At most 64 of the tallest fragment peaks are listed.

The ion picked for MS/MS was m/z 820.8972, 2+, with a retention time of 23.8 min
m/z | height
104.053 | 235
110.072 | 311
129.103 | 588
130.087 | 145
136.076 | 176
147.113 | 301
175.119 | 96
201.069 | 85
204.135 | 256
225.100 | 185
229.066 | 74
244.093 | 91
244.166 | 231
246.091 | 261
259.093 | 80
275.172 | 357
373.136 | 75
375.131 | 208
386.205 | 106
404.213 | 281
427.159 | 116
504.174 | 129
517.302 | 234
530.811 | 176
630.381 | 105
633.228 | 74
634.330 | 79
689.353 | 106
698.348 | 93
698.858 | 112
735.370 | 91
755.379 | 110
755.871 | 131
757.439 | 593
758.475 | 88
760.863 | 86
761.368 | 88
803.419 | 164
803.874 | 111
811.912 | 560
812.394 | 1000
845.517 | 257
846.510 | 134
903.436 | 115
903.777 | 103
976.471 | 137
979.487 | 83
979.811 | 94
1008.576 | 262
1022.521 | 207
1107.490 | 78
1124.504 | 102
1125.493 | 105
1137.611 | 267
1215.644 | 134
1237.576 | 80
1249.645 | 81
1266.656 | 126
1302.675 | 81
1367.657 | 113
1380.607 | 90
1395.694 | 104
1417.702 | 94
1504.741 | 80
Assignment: MNEEEYSKIIEAGK (confident)
Elemental formula: C70H113N17O26S
Calculated monoisotopic mass: 1639.7763 Da
Error: +2.1 ppm
Matched intensity: 57%
Source protein: Methionine aminopeptidase (map, Q6LXA8)
Protein positions: 1-14
Taxon: Methanococcus maripaludis
Neutral mass: 1639.780 Da
Residues whose order the peaks leave open: none
Interpreted peaks: 104.05: imm(M), 129.10: y_1-H2O, 130.09: y_1-NH3, 136.08: imm(Y), 147.11: y_1, 204.14: y_2, 229.07: b_2-NH3, 244.09: internal-NE, 246.09: b_2, 259.09: internal-EE, 275.17: y_3, 373.14: internal-NEE, 375.13: b_3, 386.21: y_4-H2O, 404.21: y_4, 504.17: b_4, 517.30: y_5, 630.38: y_6, 633.23: b_5, 689.35: y_12-H2O++, 698.35: y_12++, 755.38: y_13++, 758.48: y_7, 812.39: precursor-NH3++, 845.52: y_8, 1008.58: y_9, 1124.50: b_9, 1137.61: y_10, 1237.58: b_10, 1249.65: y_11-NH3, 1266.66: y_11, 1395.69: y_12
Probably co-isolated: HSDSPAAQSIMELGAK [z=2] - 225.10: b_2, 427.16: b_4, 1125.49: b_11, 1215.64: y_12, 1302.68: y_13, 1417.70: y_14

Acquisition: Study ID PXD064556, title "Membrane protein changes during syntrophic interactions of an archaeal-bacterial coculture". Organisms in this study: Nitratidesulfovibrio vulgaris str. Hildenborough and Methanococcus maripaludis S2. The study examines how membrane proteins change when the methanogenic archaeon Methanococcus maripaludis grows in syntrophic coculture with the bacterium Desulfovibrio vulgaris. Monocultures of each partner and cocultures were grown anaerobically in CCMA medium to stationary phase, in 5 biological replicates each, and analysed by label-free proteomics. Sample details: treatment: monoculture; material: whole cells; medium: CCMA medium, anaerobic, 37 °C; time: stationary phase. Protease: trypsin. The measurements used Orbitrap Exploris 480 as the mass spectrometer and HCD for fragmentation.